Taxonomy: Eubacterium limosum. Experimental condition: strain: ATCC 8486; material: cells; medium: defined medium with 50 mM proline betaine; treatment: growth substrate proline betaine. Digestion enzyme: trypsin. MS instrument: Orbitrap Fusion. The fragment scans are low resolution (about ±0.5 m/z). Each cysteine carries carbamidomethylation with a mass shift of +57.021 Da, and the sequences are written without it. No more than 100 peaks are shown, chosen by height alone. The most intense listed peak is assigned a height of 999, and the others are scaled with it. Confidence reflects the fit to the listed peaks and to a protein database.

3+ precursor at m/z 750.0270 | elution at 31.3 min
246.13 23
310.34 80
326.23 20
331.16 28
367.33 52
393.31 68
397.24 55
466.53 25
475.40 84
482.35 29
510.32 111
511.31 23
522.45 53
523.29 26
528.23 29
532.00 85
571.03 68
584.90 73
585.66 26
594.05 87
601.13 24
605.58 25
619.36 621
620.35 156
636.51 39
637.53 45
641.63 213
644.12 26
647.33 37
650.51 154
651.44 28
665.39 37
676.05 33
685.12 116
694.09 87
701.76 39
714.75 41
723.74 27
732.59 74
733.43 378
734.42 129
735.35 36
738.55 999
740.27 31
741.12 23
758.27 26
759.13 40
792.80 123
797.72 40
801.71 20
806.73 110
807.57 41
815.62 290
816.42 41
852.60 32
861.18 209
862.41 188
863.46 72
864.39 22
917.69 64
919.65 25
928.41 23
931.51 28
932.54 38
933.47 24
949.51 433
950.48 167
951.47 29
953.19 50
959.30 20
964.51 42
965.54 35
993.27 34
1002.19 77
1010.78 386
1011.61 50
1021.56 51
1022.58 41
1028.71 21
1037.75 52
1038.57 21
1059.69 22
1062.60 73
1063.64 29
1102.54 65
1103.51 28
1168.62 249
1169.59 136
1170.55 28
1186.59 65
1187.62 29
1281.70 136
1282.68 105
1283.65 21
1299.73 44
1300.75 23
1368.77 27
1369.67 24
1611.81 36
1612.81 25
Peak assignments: y(2) = 246.13, y(3) = 393.31, y(4) = 522.45, y(5) = 619.36, y(6) = 733.43, y(8) = 949.51, y(8)²⁺ = 475.40, y(9) = 1062.60, y(9)²⁺ = 532.00, y(10)²⁺ = 605.58, y(14)²⁺ = 792.80, y(15)²⁺ = 861.18, y(16)²⁺ = 917.69, y(17)²⁺ = 953.19, y(18)²⁺ = 1010.78, b(5) = 528.23, b(6) = 665.39, b(11) = 1186.59, b(11)²⁺ = 594.05, b(12) = 1299.73, b(12)²⁺ = 650.51, b(13)²⁺ = 694.09, b(15)²⁺ = 815.62, b(19)²⁺ = 1037.75, y(8)-H2O = 931.51, b(3)-H2O = 326.23, b(4)-H2O = 397.24, b(5)-H2O = 510.32, b(6)-H2O = 647.33, b(9)-H2O = 964.51, b(10)-H2O = 1021.56, b(11)-H2O = 1168.62, b(12)-H2O = 1281.70, b(12)-H2O²⁺ = 641.63, b(13)-H2O²⁺ = 685.12, b(15)-H2O = 1611.81, b(5)-H2O iso1 = 511.31, y(5) iso1 = 620.35, y(6) iso1 = 734.42, y(8) iso1 = 950.48, b(10)-H2O iso1 = 1022.58, y(9) iso1 = 1063.64, b(11)-H2O iso1 = 1169.59, b(11) iso1 = 1187.62, b(12)-H2O iso1 = 1282.68, b(12) iso1 = 1300.75
Candidate: EVDAIHPGYGFLSENPEFAR (confidence 0.99)
Modifications: none
Calculated mass: 2247.0596 Da
Mass error: -0.2 ppm
Matched intensity: 63%
Measured neutral mass: 2247.059 Da